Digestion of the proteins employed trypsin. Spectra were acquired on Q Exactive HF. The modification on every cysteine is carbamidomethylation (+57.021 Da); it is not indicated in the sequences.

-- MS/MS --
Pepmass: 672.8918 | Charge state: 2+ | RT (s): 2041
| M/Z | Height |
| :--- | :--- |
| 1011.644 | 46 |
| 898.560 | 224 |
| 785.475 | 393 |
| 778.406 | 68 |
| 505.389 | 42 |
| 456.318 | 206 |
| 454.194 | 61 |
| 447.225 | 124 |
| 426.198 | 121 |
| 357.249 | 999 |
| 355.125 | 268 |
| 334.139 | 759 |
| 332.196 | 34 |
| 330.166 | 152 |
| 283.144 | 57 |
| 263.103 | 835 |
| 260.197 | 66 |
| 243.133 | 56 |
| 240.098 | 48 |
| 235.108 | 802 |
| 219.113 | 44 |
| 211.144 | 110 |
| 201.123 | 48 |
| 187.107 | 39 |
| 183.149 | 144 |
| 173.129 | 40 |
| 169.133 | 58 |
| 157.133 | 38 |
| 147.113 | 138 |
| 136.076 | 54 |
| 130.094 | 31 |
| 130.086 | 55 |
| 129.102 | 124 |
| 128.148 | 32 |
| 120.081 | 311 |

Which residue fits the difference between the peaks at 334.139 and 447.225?
The spacing comes out at 113.086. That corresponds to leucine or isoleucine (L/I), residue mass 113.084.

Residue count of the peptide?
12 residues long.

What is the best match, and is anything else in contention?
{"DFALLSLQ(deam)VPLK": "95%"}

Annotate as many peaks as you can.
120.081: imm F, 129.102: y1-H2O+, 130.086: y1-NH3+, 147.113: y1+, 173.129: internal LS-CO, 183.149: internal PL-CO, 201.123: internal LS, 211.144: internal PL, 219.113: internal FA, 235.108: a2+, 243.133: internal LQ(deam), 260.197: y2+, 263.103: b2+, 330.166: internal SLQ(deam), 332.196: internal FAL, 334.139: b3+, 357.249: y3+, 447.225: b4+, 456.318: y4+, 785.475: y7+, 898.560: y8+, 1011.644: y9+

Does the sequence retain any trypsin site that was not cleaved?
Missed cleavages: none.

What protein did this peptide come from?
Complement C4-A (C4A, P0C0L4), residues 81 to 92; the same sequence is also encoded elsewhere (other genes: 1).

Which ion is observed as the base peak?
Assignment for m/z 357.249: y3+, i.e. the last 3 residues (PLK), charge 1+.

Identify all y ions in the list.
y1, y2, y3, y4, y7, y8 and y9.